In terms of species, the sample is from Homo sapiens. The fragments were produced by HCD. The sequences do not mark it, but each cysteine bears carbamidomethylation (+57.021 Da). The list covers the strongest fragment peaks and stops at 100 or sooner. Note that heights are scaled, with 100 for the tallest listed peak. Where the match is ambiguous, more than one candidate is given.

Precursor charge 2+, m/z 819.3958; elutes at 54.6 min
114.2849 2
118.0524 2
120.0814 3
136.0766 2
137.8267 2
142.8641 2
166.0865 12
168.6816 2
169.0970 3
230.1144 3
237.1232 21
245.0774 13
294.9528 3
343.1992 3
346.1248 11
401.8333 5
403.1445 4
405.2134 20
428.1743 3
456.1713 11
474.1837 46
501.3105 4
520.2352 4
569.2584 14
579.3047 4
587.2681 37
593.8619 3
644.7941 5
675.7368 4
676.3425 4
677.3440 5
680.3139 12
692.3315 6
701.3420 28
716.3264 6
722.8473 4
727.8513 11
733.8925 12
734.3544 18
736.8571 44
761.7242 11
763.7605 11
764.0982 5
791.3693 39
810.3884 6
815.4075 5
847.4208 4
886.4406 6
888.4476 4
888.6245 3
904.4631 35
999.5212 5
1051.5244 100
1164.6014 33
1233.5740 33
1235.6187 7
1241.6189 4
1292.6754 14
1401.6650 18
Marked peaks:
ion	m/z
y1 +F	166.0865
y2 +A	237.1232
y4 +PA	405.2134
y5 +D	520.2352
y6 +R	676.3425
y7 +D	791.3693
y8 +I	904.4631
y9 +F	1051.5244
y10 +I	1164.6014
y12 +GA	1292.6754
b2 +DE	245.0774
b3 +T	346.1248
b4 +G	403.1445
b5 +A	474.1837
b6 +I	587.2681
b8 +FI	847.4208
b11 +DRD	1233.5740
b13 +PA	1401.6650
b13++	701.3420
b14++ +A	736.8571
y8-H2O	886.4406
b5-H2O	456.1713
b6-H2O	569.2584
b7-H2O	716.3264
b13-H2O++	692.3315
b14-H2O++	727.8513
precursor-H2O++	810.3884
internal PA	169.0970
internal TGA	230.1144
internal TGAI	343.1992
imm. F	120.0814
Possible sequences: {"DETGAIFIDRDPAAF": "99%"}
PTMs: none | Elemental formula: C73H108N18O25 | Precursor error: +2.3 ppm | Backbone bonds with an ion: 12 of 14 | From protein: BTB/POZ domain-containing protein KCTD3 (KCTD3, Q9Y597) | Species: Homo sapiens | Order taken from the database: D1-E2, P12-A13